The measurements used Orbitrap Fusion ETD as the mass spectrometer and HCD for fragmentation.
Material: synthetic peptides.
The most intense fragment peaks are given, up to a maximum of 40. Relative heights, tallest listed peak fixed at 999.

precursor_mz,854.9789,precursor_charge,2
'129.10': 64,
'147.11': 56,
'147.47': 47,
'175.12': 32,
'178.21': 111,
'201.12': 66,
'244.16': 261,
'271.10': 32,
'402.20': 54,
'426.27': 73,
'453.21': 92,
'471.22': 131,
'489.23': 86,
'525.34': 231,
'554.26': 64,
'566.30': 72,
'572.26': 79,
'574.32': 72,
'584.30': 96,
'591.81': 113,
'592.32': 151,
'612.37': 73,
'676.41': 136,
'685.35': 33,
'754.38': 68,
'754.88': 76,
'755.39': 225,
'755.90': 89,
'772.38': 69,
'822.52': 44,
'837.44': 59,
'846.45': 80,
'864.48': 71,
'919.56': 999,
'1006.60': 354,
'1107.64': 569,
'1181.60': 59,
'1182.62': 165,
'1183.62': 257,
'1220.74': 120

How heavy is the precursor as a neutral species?
It comes to 1707.943 Da, via (m/z − 1.00728) × 2.

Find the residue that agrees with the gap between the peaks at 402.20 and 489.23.
gap=87.03; residue=serine (S); residue mass=87.03

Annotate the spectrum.
y1: 147.11
y2: 244.16
y5: 525.34
y6: 612.37
y8: 822.52
y9: 919.56
y10: 1006.60
y11: 1107.64
y12: 1220.74
b2: 201.12
b5: 402.20
b6: 489.23
y1-18: 129.10
b6-18: 471.22
b7-18: 584.30
b8-18: 685.35
b9-18: 772.38
precursor-17^2: 846.45

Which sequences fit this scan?
* LSSGGSITSPPLSPALPK, 99%

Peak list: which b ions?
b2, b5 and b6.